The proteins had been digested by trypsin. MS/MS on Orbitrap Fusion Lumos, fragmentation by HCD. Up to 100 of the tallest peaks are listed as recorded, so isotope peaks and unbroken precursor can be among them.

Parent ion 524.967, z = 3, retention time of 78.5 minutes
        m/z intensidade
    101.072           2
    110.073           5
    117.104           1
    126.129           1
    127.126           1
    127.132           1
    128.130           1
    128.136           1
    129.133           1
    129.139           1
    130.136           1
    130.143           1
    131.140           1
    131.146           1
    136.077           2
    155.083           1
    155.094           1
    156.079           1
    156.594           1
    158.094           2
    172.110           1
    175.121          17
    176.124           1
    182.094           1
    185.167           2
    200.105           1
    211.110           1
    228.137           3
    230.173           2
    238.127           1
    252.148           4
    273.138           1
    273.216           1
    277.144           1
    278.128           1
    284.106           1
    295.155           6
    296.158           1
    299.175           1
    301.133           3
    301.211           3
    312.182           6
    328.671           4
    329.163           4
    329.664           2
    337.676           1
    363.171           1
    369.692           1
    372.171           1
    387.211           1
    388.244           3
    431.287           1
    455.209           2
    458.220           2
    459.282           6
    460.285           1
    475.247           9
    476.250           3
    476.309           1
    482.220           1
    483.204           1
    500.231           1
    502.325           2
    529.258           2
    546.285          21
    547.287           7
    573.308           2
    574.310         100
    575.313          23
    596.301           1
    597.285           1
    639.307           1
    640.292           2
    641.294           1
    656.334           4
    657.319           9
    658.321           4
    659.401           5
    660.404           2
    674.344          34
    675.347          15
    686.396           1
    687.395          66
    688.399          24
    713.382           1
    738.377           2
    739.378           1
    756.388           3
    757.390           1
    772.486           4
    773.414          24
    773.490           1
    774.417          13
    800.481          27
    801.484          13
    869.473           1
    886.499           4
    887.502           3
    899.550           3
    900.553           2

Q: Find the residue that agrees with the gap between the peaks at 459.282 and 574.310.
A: Here the gap is 115.028, a match for aspartate (D) with its residue mass of 115.027.

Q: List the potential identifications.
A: [+229.1629]-ASADLLVQAYHR - confident, 99%

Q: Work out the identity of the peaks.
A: y1 +R 175.121, y2 +H 312.182, y2(2+) 156.594, y3 +Y 475.247, y3(2+) 238.127, y4 +A 546.285, y5 +Q 674.344, y5(2+) 337.676, y6 +V 773.414, y6(2+) 387.211, y7 +L 886.499, b1 +[+229.1629]-A 301.211, b2 +S 388.244, b3 +A 459.282, b4 +D 574.310, b5 +L 687.395, b6 +L 800.481, b7 +V 899.550, y1-NH3 158.094, y2-NH3 295.155, y3-NH3 458.220, y4-NH3 529.258, y5-NH3 657.319, y5-NH3(2+) 329.163, y6-NH3 756.388, y7-NH3 869.473, a1 273.216, a3 431.287, a5 659.401, a6 772.486, int QA-CO 172.110, int QA 200.105, int VQ 228.137, int YH-CO 273.138, int VQA 299.175, int YH 301.133, int QAY 363.171, int AYH 372.171, int QAYH 500.231, imm. Q 101.072, imm. H 110.073, imm. Y 136.077, cleaved tag 230.173, reporter 126.129, reporter 127.126, reporter 127.132, reporter 128.130, reporter 128.136, reporter 129.133, reporter 129.139, reporter 130.136, reporter 130.143, reporter 131.140, reporter 131.146, y1 M+1 176.124, y2-NH3 M+1 296.158, y5-NH3(2+) M+1 329.664, b3 M+1 460.285, y3 M+1 476.250, y4 M+1 547.287, b4 M+1 575.313, y5-NH3 M+1 658.321, a5 M+1 660.404, y5 M+1 675.347, b5 M+1 688.399, y6-NH3 M+1 757.390, a6 M+1 773.490, y6 M+1 774.417, b6 M+1 801.484, y7 M+1 887.502, b7 M+1 900.553

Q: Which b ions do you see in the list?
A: b1, b2, b3, b4, b5, b6 and b7.